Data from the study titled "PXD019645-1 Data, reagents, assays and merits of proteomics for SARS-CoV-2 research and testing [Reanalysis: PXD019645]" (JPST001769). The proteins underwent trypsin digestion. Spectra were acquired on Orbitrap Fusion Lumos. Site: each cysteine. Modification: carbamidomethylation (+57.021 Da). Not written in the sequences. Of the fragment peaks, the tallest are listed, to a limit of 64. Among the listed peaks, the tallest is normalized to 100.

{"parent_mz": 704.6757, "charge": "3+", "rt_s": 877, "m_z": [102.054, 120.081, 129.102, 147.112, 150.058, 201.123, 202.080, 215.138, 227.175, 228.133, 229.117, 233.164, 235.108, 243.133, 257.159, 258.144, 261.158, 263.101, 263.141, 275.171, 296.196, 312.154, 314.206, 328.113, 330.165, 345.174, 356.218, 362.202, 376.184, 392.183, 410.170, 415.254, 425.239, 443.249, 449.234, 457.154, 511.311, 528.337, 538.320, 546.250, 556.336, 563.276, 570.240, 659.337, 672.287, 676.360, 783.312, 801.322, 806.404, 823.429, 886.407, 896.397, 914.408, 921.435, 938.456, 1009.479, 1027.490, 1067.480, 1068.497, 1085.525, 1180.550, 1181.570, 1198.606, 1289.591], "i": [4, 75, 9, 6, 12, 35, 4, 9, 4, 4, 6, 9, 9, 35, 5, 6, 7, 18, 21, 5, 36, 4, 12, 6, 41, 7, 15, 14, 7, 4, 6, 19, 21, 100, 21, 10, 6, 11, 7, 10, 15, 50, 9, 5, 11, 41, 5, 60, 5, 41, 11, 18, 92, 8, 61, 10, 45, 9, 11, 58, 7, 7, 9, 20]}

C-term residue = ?
Residue: lysine (K).

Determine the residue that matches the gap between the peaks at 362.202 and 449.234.
Here the gap is 87.032, a match for serine (S) with its residue mass of 87.032.

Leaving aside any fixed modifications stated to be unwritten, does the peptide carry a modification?
No modifications to list.

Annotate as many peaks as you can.
147.11 y_1+ | 275.17 y_2+ | 362.20 y_3+ | 449.23 y_4+ | 563.28 y_5+ | 676.36 y_6+ | 823.43 y_7+ | 938.46 y_8+ | 1085.53 y_9+ | 1198.61 y_10+ | 345.17 b_3+ | 672.29 b_6+ | 801.32 b_7+ | 914.41 b_8+ | 1027.49 b_9+ | 1289.59 b_11+ | 129.10 y_1-H2O+ | 257.16 y_2-H2O+ | 258.14 y_2-NH3+ | 546.25 y_5-NH3+ | 659.34 y_6-NH3+ | 806.40 y_7-NH3+ | 921.44 y_8-NH3+ | 1068.50 y_9-NH3+ | 1181.57 y_10-NH3+ | 783.31 b_7-H2O+ | 896.40 b_8-H2O+ | 1009.48 b_9-H2O+ | 886.41 a_8+ | 202.08 int NS | 215.14 int EL-CO | 227.18 int LL | 228.13 int LN | 233.16 int LF-CO | 235.11 int FD-CO | 243.13 int EL | 261.16 int LF | 263.10 int FD | 328.11 int PDD | 356.22 int ELL | 376.18 int LFD | 410.17 int FDF | 457.15 int EPDD | 570.24 int PDDEL | 102.05 immonium E | 120.08 immonium F

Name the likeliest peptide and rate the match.
KSEPDDELLFDFLNSSQK, 0.99

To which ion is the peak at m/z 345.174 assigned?
The peak at m/z 345.174 is b_3+: the first 3 residues (KSE), charge 1+.

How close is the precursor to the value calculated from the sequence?
The theoretical value, m/z 704.6759, yields a relative error of -0.3 ppm.

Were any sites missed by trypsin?
1: after K1.

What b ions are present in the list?
b3, b6, b7, b8, b9 and b11.